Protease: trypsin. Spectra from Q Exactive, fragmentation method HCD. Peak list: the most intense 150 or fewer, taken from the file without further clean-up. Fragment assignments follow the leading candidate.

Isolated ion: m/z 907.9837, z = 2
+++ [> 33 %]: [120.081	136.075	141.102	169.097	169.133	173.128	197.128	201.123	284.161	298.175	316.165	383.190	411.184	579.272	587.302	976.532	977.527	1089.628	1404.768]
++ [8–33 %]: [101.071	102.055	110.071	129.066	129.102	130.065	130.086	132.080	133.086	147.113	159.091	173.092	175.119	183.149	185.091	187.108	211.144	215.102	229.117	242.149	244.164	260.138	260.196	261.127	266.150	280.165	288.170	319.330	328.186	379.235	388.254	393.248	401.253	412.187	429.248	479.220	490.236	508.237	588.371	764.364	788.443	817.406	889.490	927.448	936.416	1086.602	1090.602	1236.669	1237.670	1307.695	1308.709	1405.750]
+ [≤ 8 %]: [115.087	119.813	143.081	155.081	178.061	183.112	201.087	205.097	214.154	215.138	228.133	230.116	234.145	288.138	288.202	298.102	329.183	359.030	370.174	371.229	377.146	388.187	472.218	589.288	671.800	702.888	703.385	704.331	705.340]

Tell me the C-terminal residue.
Lysine, symbol K.

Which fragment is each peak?
147.113 y1, 260.196 y2, 388.254 y3, 588.371 y5, 788.443 y7, 889.490 y8, 976.532 y9, 1089.628 y10, 1236.669 y11, 1307.695 y12, 1404.768 y13, 702.888 y13++, 298.102 b3, 411.184 b4, 508.237 b5, 579.272 b6, 129.102 y1-H2O, 130.086 y1-NH3, 371.229 y3-NH3, 490.236 b5-H2O, 383.190 a4, 316.165 int. PAF, 329.183 int. SLQ, 429.248 int. LPAF, 101.071 immonium Q, 102.055 immonium E, 120.081 immonium F, 412.187 b4 isotope, 703.385 y13++ isotope, 977.527 y9 isotope, 1237.670 y11 isotope, 1308.709 y12 isotope

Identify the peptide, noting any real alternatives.
(-17.03)-QDALPAFISTAESLQIK - very strong

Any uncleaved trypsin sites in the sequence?
Missed cleavages: none.

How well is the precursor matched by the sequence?
That is an error of +3.7 ppm, since the calculated m/z is 907.9804.

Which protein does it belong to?
Modifier of mdg4 (mod(mdg4), Q86B87), residues 98 to 114 (shared; other genes: 1).

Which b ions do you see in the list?
b3, b4, b5 and b6.